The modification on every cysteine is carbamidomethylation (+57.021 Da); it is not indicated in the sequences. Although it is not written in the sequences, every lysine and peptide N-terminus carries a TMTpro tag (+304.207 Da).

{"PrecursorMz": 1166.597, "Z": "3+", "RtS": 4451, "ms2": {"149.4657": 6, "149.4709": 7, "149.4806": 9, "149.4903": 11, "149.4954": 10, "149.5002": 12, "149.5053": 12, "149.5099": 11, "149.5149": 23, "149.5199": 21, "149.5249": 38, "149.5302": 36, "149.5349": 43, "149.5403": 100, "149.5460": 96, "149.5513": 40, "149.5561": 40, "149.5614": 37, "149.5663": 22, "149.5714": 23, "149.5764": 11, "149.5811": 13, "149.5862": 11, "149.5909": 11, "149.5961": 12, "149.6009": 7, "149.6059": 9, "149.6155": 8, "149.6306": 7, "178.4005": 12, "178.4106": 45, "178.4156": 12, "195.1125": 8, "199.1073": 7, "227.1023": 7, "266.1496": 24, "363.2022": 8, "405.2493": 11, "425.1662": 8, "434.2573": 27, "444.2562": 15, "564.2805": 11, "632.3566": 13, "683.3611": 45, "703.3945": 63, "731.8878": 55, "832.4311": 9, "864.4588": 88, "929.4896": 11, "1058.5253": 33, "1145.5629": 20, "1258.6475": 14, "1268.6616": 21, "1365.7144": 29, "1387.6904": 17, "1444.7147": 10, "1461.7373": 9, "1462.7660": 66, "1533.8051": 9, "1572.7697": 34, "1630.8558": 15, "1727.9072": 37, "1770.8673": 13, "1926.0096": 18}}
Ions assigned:
y4 444.2562
y7 832.4311
y9 1058.5253
y11 1268.6616
y12 1365.7144
y12(2+) 683.3611
y13 1462.7660
y13(2+) 731.8878
y14 1533.8051
y15 1630.8558
y16 1727.9072
y16(2+) 864.4588
y18 1926.0096
b1 434.2573
b3 632.3566
b4 703.3945
b6 929.4896
b8 1145.5629
b9 1258.6475
b10 1387.6904
b11 1444.7147
b12 1572.7697
b14 1770.8673
internal-PP 195.1125
internal-PT 199.1073
internal-PE 227.1023
internal-PPA 266.1496
internal-PPAP 363.2022
internal-PPPL 405.2493
Proposed sequence: EPTAPESELEGQPTPPAPPPLPETWTPTAR [99%]
Chemical formula: C151[13C]7H242N36[15N]2O51
Calculated monoisotopic mass: 3496.7687 Da
Matched intensity: 48%
Bond coverage: 18 of 29
Observed mass: 3496.769 Da

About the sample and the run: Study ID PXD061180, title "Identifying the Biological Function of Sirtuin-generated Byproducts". Taxon: Homo sapiens. The sample: strain: HCT116; material: cell lysate; extract: soluble fraction after 48-58 °C heat gradient; multiplexed treatments: water control, O-acetyl-ADP-ribose, ADP-ribose, nicotinamide, NAD, AMP (1 mM each). Proteolysis: trypsin. The mass spectrometer used was Orbitrap Fusion Lumos, with HCD as the fragmentation method.